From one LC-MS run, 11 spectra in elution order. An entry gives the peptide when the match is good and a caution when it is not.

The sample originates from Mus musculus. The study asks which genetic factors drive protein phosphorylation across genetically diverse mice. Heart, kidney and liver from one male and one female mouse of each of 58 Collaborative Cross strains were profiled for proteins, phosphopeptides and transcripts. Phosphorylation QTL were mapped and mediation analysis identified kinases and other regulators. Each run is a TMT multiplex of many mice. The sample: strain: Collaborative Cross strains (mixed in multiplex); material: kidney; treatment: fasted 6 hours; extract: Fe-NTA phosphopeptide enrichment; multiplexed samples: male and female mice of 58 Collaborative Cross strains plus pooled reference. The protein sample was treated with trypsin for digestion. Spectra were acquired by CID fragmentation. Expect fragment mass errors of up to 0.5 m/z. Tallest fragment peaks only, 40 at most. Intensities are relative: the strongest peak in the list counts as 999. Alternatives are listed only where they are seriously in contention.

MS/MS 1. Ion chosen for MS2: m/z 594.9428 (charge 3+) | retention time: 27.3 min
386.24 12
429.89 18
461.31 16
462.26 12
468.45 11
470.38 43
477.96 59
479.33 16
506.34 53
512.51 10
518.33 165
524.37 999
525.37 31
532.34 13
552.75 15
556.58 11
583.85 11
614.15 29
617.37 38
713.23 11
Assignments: nothing assigned
Best hit: [+304.2071]-GPPSQGPS[+79.9663]YHDTR
Assignment confidence: 25%
Lower-ranked matches: [+304.2071]-GPPSQGPSY[+79.9663]HDTR (confidence 20%); [+304.2071]-GPPSQGPSYHDT[+79.9663]R (confidence 20%)
Localization is not certain.

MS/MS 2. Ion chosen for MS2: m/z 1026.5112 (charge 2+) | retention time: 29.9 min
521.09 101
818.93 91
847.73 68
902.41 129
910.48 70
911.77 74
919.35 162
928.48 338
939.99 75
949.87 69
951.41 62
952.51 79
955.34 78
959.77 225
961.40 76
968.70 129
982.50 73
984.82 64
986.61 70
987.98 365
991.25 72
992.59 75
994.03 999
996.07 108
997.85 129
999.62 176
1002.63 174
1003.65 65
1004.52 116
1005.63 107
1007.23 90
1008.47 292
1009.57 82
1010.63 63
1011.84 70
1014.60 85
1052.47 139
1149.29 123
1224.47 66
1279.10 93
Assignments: 902.41 b7-H3PO4 | 982.50 b7-H2O | 1052.47 y7 | 1224.47 y9
Best hit: [+304.2071]-DIAGS[+79.9663]GDGTQEVSK[+304.2071]
Assignment confidence: 60%

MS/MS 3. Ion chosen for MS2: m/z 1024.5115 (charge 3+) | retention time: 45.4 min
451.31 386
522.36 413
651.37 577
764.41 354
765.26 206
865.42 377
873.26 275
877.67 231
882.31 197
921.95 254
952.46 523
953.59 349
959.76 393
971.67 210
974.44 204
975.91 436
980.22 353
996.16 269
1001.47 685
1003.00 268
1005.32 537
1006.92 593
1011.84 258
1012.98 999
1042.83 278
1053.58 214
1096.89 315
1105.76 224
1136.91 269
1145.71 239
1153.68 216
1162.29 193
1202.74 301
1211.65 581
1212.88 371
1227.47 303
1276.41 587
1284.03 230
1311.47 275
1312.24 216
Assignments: 451.31 y1 | 522.36 y2 | 651.37 y3 | 764.41 y4 | 765.26 y4 isotope | 865.42 y5 | 921.95 b14-H2O 2+ | 952.46 y6 | 953.59 y6 isotope | 959.76 b15 2+ | 974.44 b6 | 1011.84 b17-H3PO4 2+ | 1053.58 y7 | 1105.76 b19-H3PO4 2+ | 1136.91 y19 2+ | 1145.71 b19-H2O 2+ | 1162.29 b20-H3PO4 2+ | 1211.65 y9 | 1311.47 b22 2+
Best hit: [+304.2071]-NQRPSSMVSETS[+79.9663]TAGTTSTLEAK[+304.2071]
Assignment confidence: 40%
Lower-ranked matches: [+304.2071]-NQRPSSMVS[+79.9663]ETSTAGTTSTLEAK[+304.2071] (confidence 20%); [+304.2071]-NQRPSSMVSETST[+79.9663]AGTTSTLEAK[+304.2071] (confidence 15%); [+304.2071]-NQRPSSMVSET[+79.9663]STAGTTSTLEAK[+304.2071] (confidence 15%)
Localization is not certain.
From protein: Pleckstrin homology domain-containing family A member 7 (Plekha7, Q3UIL6)
Species: Mus musculus

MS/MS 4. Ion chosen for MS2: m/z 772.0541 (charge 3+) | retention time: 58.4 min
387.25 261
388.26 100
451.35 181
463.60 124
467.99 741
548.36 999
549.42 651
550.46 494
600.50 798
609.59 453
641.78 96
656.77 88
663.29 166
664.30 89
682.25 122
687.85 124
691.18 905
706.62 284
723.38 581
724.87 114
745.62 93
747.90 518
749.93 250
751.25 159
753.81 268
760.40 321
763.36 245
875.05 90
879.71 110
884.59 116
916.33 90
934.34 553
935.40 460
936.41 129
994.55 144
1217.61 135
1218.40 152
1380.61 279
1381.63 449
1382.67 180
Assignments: 451.35 y1 | 467.99 y6 2+ | 548.36 y2 | 600.50 b8-H2O 2+ | 609.59 b8 2+ | 641.78 b9-H3PO4 2+ | 656.77 y9 2+ | 663.29 y3 | 664.30 y3 isotope | 691.18 b9 2+ | 875.05 b13-H2O 2+ | 916.33 b5 | 934.34 y6 | 1217.61 b8 | 1380.61 b9
Best hit: [+304.2071]-S[+79.9663]PPSYSTLYPSSDPK[+304.2071]
Assignment confidence: 55%
Lower-ranked matches: [+304.2071]-SPPSYS[+79.9663]TLYPSSDPK[+304.2071] (confidence 20%); [+304.2071]-SPPS[+79.9663]YSTLYPSSDPK[+304.2071] (confidence 15%)
Localization is not certain.
From protein: Synaptopodin (Synpo, Q8CC35)
Species: Mus musculus

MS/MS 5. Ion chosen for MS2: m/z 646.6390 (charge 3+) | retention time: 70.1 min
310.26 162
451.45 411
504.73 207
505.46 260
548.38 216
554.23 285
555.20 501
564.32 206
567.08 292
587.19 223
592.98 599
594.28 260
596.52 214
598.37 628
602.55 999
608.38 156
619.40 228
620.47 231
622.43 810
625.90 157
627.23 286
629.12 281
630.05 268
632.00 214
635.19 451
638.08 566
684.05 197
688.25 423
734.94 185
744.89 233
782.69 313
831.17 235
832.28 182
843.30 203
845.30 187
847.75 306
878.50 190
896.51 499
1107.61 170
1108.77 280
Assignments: 554.23 b7 2+ | 602.55 b3 | 638.08 b8 2+ | 688.25 b9 2+ | 782.69 b12-H3PO4 2+ | 831.17 y7 | 1107.61 b7
Best hit: [+304.2071]-ALLQDYVS[+79.9663]TQSAEE
Assignment confidence: 25%
Lower-ranked matches: [+304.2071]-ALLQDYVSTQS[+79.9663]AEE (confidence 20%); [+304.2071]-ALLQDYVST[+79.9663]QSAEE (confidence 5%)
Localization is not certain.

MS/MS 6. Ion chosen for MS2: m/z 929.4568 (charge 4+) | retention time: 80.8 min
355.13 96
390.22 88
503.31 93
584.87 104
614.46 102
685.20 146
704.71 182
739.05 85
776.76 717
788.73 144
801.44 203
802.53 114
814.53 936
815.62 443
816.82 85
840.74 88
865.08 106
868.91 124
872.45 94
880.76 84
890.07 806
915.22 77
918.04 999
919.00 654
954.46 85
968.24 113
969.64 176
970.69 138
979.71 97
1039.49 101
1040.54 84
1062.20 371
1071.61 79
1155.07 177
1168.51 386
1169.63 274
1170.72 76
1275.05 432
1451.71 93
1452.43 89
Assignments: 390.22 y3 | 503.31 y4 | 584.87 b8 2+ | 614.46 b3 | 685.20 b4 | 776.76 y15 2+ | 801.44 y8 | 802.53 y8 isotope | 814.53 b5 | 815.62 b5 isotope | 840.74 y16 2+ or y17-H3PO4 2+ | 868.91 y18-H3PO4 2+ | 872.45 y9 | 918.04 y18 2+ | 969.64 b17 2+ | 1039.49 b7 | 1168.51 b8 | 1169.63 b8 isotope
Best hit: [+304.2071]-PVLAEPQEPAASVDTAGPEPSC[+57.0215]S[+79.9663]PAAGAAVLSQR
Assignment confidence: 75%
Lower-ranked matches: [+304.2071]-PVLAEPQEPAASVDTAGPEPS[+79.9663]C[+57.0215]SPAAGAAVLSQR (confidence 10%)
Localization is not certain.
From protein: Zinc finger CCHC domain-containing protein 8 (Zcchc8, Q9CYA6)
Species: Mus musculus

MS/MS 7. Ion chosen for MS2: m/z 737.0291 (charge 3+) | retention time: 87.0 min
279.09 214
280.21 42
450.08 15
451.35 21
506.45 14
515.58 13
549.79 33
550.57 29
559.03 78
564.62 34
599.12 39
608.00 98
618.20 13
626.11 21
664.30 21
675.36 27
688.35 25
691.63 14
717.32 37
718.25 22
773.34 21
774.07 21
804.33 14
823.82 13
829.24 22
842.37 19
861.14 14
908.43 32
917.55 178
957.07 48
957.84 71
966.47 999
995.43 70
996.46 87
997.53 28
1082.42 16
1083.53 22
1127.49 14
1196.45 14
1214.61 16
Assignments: 279.09 y2 | 559.03 b9-H3PO4 2+ | 608.00 b9 2+ | 664.30 y6 | 675.36 b4-H3PO4 | 773.34 b4 | 957.07 b16-H2O 2+ | 966.47 b16 2+ | 995.43 y9 | 996.46 b7-H2O | 997.53 b7-H2O isotope | 1082.42 y10 | 1214.61 b9
Best hit: [+304.2071]-TSS[+79.9663]ISGPLSPAYTGQVPY
Assignment confidence: 30%
Lower-ranked matches: [+304.2071]-TS[+79.9663]SISGPLSPAYTGQVPY (confidence 30%); [+304.2071]-TSSIS[+79.9663]GPLSPAYTGQVPY (confidence 15%); [+304.2071]-T[+79.9663]SSISGPLSPAYTGQVPY (confidence 10%)
Localization is not certain.
From protein: Isoform 2 of Spectrin beta chain, non-erythrocytic 1 (Sptbn1, Q62261-2)
Species: Mus musculus

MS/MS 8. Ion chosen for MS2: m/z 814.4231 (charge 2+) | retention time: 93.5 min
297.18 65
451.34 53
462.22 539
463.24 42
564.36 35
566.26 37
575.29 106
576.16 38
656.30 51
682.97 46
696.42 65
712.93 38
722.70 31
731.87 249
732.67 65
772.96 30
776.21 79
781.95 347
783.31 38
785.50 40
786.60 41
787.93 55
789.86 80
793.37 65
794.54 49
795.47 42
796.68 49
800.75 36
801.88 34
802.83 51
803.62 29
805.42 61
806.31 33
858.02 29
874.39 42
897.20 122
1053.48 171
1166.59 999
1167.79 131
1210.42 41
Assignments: 462.22 y4 | 463.24 y4 isotope | 575.29 y5 | 805.42 prec-H2O 2+ | 1053.48 b7 | 1166.59 b8 | 1167.79 b8 isotope | 1210.42 y11
Best hit: [+304.2071]-LASNS[+79.9663]PVLPQAF
Assignment confidence: 60%

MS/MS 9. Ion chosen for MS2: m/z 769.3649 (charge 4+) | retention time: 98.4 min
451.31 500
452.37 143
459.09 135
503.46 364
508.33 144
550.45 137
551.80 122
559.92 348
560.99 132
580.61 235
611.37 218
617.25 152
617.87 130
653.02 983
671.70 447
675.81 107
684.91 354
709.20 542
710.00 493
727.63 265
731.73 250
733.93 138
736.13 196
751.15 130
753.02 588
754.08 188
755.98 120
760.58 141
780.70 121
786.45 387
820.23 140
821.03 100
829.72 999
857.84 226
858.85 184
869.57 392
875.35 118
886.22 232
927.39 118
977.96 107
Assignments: 451.31 y1 | 452.37 y1 isotope | 508.33 y2 | 611.37 y8 2+ | 684.91 y9 2+ | 709.20 b11 2+ | 753.02 b12 2+ | 829.72 y12 2+ | 886.22 y13 2+ | 927.39 b15 2+ | 977.96 b16 2+
Best hit: [+304.2071]-PMGTDQAIDALSSDFTC[+57.0215]SS[+79.9663]PTGK[+304.2071]
Assignment confidence: 40%
Lower-ranked matches: [+304.2071]-PMGTDQAIDALSSDFTC[+57.0215]SSPT[+79.9663]GK[+304.2071] (confidence 35%); [+304.2071]-PMGTDQAIDALSSDFTC[+57.0215]S[+79.9663]SPTGK[+304.2071] (confidence 10%)
Localization is not certain.
From protein: Calpastatin (Cast, P51125)
Species: Mus musculus

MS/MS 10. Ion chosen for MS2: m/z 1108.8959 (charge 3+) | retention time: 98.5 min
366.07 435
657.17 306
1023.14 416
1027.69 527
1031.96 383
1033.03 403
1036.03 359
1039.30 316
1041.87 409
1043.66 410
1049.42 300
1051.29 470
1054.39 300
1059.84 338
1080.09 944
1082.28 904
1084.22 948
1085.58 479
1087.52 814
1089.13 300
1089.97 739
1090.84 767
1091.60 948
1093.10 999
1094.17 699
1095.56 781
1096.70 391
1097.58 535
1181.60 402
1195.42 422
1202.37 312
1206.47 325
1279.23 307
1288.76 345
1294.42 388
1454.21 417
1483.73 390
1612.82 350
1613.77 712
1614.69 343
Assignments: 1097.58 y21 2+ | 1454.21 y28 2+ | 1483.73 b26 2+ | 1612.82 y16
Best hit: [+304.2071]-IGPSEVEN[+0.9840]ALMEHPAVSETAVISSPDPSR
Assignment confidence: 30%
Lower-ranked matches: [+304.2071]-IGPSEVENALMEHPAVSETAVISSPDPSR selected as M+1 (confidence 25%)
The 1 Da shift has two readings: isotope or deamidation.

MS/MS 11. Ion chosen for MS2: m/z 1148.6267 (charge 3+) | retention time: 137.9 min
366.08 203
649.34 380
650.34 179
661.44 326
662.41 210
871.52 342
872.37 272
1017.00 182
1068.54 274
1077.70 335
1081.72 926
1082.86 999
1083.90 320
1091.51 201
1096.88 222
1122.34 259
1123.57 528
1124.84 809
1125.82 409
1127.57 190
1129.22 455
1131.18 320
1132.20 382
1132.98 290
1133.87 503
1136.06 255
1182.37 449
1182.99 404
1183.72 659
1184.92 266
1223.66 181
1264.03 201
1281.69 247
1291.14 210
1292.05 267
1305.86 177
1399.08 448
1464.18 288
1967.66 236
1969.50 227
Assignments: 649.34 b4 | 650.34 b4 isotope | 661.44 y3 | 871.52 y5 | 1068.54 y18-H2O 2+ or y18-NH3 2+ | 1081.72 y7 | 1082.86 b20-H3PO4 2+ | 1123.57 b8 | 1182.37 b21 2+ | 1182.99 y8 | 1281.69 y9 | 1464.18 y27-H3PO4 2+
Best hit: [+304.2071]-DSAAPS[+79.9663]PIPASDSLSADPVVTPLPLPLK[+304.2071]
Assignment confidence: 80%